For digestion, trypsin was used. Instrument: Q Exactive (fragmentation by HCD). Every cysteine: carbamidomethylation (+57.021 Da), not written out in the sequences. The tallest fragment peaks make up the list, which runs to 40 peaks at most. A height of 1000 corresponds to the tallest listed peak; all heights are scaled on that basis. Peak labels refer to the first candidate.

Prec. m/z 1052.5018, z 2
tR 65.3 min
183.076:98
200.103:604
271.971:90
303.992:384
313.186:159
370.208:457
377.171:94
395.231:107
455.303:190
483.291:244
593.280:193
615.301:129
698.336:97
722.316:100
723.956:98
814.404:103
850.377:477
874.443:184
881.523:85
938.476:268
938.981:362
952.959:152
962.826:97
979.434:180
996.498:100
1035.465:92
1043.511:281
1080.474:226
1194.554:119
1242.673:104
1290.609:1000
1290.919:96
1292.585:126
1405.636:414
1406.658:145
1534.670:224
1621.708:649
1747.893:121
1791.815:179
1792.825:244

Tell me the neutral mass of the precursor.
2102.989 Da; that is (m/z − 1.00728) times 2.

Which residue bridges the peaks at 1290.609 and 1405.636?
The interval measures 115.027 and matches aspartate (D), residue mass 115.027.

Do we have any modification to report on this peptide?
No modification to report.

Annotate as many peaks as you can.
593.280  y5
722.316  y6 +E
850.377  y8 +GA
979.434  y9 +E
1080.474  y10 +T
1290.609  y12 +PL
1405.636  y13 +D
1534.670  y14 +E
1621.708  y15 +S
1791.815  y17 +GI
952.959  y18^2+ +L
200.103  b2 +AQ
313.186  b3 +L
370.208  b4 +G
483.291  b5 +I
814.404  b8 +SED
183.076  b2-NH3
1043.511  parent-H2O^2+
1792.825  y17 13C

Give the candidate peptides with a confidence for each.
AQLGISEDPLTEGAETSEEK (confidence 99%)

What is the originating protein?
Cytospin-A (SPECC1L, A0A3Q1MCL9), residues 231 to 250.